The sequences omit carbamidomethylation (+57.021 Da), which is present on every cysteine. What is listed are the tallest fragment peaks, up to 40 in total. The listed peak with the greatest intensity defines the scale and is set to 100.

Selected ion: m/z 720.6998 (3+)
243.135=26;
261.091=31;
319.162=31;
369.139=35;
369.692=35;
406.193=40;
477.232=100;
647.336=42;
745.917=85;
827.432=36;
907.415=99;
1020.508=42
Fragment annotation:
mz,ion
319.162,y3 +GDK
406.193,y4 +S
477.232,y5 +A
647.336,y7 +AV
907.415,y9 +ME
1020.508,y10 +I
827.432,b9
369.139,b4-NH3
243.135,int. LE
261.091,int. ME
Ranking:
1. QADAVLSAALEAIMEAVASGDK [90%]
Mods: none
Calculated monoisotopic mass: 2159.0780 Da
Share of listed intensity explained: 80%
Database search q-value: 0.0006
Order not fixed by the main ion series: Q1-A9, L10-A12, M14-E15, A16-V17, G20-K22

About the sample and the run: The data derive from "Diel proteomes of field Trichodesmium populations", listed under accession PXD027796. Conditions of this sample: organism: Trichodesmium; material: colonies of mixed morphology; setting: open ocean surface, subtropical Atlantic; extract: SDS protein extract, tryptic digest. The peptides result from digestion with trypsin. Instrument of acquisition: Q Exactive HF.